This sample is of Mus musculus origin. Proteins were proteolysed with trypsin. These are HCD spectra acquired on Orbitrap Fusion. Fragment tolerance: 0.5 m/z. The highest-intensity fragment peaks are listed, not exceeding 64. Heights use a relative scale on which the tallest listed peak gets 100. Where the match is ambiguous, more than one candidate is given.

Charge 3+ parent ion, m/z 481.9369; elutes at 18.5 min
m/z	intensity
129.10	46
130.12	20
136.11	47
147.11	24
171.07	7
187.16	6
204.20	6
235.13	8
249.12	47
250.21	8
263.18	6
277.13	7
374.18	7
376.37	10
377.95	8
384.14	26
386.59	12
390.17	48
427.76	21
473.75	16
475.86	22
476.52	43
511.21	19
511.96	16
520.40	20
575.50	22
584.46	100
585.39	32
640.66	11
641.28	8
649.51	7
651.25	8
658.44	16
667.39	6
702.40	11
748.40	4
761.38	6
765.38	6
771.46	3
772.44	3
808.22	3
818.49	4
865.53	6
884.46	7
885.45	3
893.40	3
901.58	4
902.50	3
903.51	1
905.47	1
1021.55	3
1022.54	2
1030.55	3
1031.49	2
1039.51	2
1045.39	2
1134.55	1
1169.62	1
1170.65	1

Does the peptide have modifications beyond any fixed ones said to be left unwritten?
None to report.

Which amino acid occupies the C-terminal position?
K, that is, lysine.

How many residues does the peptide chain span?
Residues: 11.

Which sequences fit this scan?
YLHEEERIVKK
Chance of being right: 0.99

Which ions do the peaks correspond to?
y1-H2O (129.10), Imm-Y (136.11), y1 (147.11), a2 (249.12), b2 (277.13), y3 (374.18), y6++ (386.59), y9+++ (390.17), p-H2O+++ (475.86), y9-H2O++ (575.50), y9++ (584.46), y10++ (641.28), b10++ (649.51), y6 (772.44), y7 (901.58), y8 (1030.55), y8 isotope (1031.49), b9 (1169.62)

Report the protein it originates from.
Sickle tail protein (Skt, A2AQ25), residues 714 to 724; it is shared, with other genes numbering 1.

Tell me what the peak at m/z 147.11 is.
m/z 147.11, ion y1, the last residue (K), charge 1+.

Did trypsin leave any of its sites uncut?
2, on the C-terminal side of R7 and K10.

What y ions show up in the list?
y1, y3, y6, y7, y8, y9 and y10.